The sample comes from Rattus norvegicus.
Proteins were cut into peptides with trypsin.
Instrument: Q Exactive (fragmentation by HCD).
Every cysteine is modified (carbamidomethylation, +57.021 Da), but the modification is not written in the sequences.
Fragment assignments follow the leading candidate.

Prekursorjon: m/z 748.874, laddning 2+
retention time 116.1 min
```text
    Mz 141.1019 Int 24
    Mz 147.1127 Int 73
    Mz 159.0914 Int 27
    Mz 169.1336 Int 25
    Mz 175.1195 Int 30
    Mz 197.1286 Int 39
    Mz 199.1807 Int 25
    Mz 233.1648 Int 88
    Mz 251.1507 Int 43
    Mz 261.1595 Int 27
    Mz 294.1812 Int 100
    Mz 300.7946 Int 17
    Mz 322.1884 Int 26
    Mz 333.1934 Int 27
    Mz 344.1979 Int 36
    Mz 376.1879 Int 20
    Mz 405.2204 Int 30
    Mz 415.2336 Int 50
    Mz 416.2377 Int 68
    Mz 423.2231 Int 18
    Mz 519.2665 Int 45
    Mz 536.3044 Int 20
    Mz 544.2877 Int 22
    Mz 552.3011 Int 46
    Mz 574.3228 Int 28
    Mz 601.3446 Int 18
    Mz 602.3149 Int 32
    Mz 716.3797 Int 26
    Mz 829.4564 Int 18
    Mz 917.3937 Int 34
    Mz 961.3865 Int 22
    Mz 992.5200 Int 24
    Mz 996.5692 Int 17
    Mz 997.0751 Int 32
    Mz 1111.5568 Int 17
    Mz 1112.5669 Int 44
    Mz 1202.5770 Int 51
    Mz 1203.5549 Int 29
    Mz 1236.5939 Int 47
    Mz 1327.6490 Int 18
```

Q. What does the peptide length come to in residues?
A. Peptide length = 12 residues.

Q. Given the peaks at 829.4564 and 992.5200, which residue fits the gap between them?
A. The residue matching the gap of 163.0636 is tyrosine (Y), residue mass 163.0633.

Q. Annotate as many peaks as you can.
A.
147.1127 y1 +K
601.3446 y5
716.3797 y6 +D
829.4564 y7 +L
415.2336 y7++
992.5200 y8 +Y
1236.5939 y10 +DE
261.1595 b2 +FL
376.1879 b3 +D
233.1648 a2

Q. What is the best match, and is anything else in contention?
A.
1) FLDEYLDFHVAK: 0.99

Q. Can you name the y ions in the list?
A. y1, y5, y6, y7, y8 and y10.

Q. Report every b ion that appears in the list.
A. b2 and b3.